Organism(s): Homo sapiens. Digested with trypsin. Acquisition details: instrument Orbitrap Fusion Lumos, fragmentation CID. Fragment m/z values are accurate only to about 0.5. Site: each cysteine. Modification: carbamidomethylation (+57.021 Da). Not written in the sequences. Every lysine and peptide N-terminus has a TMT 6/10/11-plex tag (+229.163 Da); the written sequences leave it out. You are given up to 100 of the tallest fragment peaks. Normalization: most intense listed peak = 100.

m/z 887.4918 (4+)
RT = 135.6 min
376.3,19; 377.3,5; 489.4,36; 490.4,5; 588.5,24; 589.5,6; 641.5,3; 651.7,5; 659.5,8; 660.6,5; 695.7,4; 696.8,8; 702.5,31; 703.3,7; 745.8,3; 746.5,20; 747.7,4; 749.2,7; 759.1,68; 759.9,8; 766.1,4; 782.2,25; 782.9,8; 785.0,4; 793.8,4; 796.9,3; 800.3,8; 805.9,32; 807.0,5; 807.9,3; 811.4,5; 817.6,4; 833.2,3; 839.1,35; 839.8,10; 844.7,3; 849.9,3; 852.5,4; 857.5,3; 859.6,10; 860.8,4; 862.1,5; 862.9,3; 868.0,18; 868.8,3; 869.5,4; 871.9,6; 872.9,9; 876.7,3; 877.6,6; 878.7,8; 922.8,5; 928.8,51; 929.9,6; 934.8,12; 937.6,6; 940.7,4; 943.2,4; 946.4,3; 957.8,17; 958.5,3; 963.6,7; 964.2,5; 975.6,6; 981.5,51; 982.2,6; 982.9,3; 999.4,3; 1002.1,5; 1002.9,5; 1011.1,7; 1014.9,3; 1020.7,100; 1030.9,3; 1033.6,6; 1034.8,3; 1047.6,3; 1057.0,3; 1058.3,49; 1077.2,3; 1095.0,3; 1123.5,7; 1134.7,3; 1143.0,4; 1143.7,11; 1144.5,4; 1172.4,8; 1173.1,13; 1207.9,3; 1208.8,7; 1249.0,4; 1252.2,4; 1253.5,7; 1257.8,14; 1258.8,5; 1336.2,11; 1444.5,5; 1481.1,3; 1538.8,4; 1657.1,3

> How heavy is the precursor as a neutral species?
With 1.00728 as the proton mass, (m/z − 1.00728) × 4 = 3545.938 Da.

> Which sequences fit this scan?
KGEQMNSAVLPEMENQVAVSSLSAVIK (near certain, 99%)

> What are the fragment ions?
759.1 b_10++, 489.4 y_2+, 702.5 b_9++, 588.5 y_3+, 746.5 y_5+, 376.3 y_1+, 1257.8 b_19++, 859.6 y_6+, 659.5 y_4+, 1033.6 y_8+, 589.5 y_3+ M+1, 937.6 b_13++, 490.4 y_2+ M+1, 1002.1 b_14++, 377.3 y_1+ M+1, 747.7 y_5+ M+1, 860.8 y_6+ M+1, 641.5 y_4-H2O+, 1034.8 y_8+ M+1

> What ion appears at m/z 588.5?
The ion y_3+ accounts for m/z 588.5: the last 3 residues (VIK), charge 1+.

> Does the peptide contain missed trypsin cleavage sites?
1 altogether: after K1.

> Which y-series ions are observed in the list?
y1, y2, y3, y4, y5, y6 and y8.

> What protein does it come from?
DNA mismatch repair protein Msh2 (MSH2, P43246), residues 249 to 275.